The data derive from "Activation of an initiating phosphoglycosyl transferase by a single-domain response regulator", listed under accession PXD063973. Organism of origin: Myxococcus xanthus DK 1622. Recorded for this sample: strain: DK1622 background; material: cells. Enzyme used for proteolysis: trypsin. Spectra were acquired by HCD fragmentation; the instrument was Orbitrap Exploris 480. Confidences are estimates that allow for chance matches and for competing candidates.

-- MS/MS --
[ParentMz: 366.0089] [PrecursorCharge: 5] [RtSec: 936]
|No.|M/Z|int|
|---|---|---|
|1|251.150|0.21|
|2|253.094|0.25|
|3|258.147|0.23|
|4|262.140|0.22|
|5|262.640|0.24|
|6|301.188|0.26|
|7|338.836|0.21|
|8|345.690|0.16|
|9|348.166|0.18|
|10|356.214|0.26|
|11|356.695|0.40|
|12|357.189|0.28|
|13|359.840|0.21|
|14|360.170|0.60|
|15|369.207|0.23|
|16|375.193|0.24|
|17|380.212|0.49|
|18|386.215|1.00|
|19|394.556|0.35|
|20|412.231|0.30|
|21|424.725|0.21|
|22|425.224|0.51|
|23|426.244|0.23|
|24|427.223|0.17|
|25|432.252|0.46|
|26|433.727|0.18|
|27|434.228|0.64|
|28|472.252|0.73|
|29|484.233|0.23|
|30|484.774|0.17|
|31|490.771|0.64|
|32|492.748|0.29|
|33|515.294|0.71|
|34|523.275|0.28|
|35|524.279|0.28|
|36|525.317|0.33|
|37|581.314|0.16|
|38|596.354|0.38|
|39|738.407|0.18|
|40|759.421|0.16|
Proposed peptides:
#1 KTAALKPEEVYALHQK (strong, 90%)
Modified residues: none
Elemental formula: C83H136N22O24
Precursor error: -0.9 ppm
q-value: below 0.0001
Protein's organism: Myxococcus xanthus
Matched peaks: y2-NH3 258.147 | b3 301.188 | y6²⁺ 380.212 | y3 412.231 | b9²⁺ 484.774 | y4 525.317 | y5 596.354 | y6 759.421